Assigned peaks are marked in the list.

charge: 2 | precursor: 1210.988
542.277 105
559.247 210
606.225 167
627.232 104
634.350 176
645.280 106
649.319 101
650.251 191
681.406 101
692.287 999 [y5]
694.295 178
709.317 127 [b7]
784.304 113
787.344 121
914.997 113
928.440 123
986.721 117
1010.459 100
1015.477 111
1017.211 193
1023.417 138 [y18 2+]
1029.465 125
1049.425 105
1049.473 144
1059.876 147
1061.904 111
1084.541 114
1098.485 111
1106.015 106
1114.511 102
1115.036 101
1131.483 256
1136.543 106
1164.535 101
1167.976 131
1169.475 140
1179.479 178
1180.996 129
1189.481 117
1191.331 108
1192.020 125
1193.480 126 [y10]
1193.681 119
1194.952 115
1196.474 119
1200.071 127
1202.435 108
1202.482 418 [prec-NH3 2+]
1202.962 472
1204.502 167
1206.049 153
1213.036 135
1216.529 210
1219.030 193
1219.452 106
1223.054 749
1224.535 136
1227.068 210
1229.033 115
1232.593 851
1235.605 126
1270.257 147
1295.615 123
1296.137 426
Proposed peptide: SNSSYLGSDEMGSGDELPC[+71.0371]DMR
Probability: 60%
Next best: anything else (prob. 40%)
Observed mass: 2419.961 Da

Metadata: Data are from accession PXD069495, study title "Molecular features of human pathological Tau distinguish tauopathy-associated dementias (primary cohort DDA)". Derived from Homo sapiens. Recorded for this sample: material: cerebral cortex; clinical group: Alzheimer disease; extract: sarkosyl-insoluble fraction. Digestion of the proteins employed trypsin. For these measurements the instrument was timsTOF Pro.